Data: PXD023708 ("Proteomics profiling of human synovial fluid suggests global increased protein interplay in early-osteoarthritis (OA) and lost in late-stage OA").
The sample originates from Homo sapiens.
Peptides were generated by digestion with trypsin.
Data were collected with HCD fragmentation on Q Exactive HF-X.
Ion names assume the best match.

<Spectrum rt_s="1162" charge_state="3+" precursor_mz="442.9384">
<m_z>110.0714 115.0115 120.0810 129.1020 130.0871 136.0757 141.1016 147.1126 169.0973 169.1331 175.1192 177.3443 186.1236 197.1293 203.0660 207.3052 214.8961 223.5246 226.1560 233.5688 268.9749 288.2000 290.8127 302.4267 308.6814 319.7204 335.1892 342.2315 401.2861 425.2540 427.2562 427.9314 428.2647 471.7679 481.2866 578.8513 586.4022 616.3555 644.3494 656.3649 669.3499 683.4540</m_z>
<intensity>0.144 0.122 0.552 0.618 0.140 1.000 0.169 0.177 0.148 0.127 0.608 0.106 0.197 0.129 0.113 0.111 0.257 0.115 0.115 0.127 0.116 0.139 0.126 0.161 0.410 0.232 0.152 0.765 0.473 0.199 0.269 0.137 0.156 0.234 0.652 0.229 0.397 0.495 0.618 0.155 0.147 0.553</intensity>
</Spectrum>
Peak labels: 175.1192 y1, 288.2000 y2, 401.2861 y3, 586.4022 y4, 683.4540 y5, 342.2315 y5^2, 578.8513 y9^2, 481.2866 b5, 644.3494 b6, 616.3555 a6, 136.0757 immonium Y
Shortlist:
- AVRPGYPK(cam)LIR (prob. 90%)
Monoisotopic mass: 1325.7932 Da
Precursor mass error: +0.1 ppm
Backbone bonds with an ion: 7 of 10
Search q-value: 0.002
Source protein: Vitronectin (VTN, P04004)
Location: 187-197